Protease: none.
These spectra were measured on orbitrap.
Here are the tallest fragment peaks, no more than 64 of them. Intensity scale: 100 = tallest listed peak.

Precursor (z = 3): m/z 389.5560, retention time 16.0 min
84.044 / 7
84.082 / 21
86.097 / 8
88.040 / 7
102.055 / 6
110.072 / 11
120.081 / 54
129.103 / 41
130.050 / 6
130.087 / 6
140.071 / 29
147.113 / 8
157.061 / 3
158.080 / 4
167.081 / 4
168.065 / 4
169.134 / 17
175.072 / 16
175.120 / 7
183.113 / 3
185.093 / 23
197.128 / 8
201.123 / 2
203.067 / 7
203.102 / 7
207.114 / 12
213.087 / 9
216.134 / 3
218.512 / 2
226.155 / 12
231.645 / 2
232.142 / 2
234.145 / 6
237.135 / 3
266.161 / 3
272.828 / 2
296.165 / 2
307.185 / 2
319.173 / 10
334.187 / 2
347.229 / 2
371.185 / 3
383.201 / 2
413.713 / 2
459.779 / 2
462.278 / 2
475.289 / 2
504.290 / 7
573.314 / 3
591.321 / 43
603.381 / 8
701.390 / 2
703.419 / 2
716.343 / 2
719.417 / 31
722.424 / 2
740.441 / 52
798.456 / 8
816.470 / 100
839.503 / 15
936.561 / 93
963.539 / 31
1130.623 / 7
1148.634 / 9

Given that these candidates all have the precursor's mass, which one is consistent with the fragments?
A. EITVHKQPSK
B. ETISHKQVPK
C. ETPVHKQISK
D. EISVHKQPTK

C, that is, ETPVHKQISK.

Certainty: almost certain
Assignments:
- 147.113: y1
- 234.145: y2
- 347.229: y3
- 475.289: y4
- 603.381: y5
- 740.441: y6
- 839.503: y7
- 936.561: y8
- 129.103: y1-H2O
- 130.087: y1-NH3
- 216.134: y2-H2O
- 722.424: y6-H2O
- 459.779: y8-H2O++
- 213.087: b2-H2O
- 102.055: a1
- 203.102: a2
- 334.187: int PVH
- 84.044: immonium E-H2O
- 84.082: immonium K-NH3
- 86.097: immonium L/I
- 110.072: immonium H
Another precursor seems to contribute: DSFPKSGKSGR/3 at m/z 389.20, with y1 175.120, b2 203.067, y2 232.142, y3 319.173, y5 504.290, y6 591.321, y7 719.417, y8 816.470, y9 963.539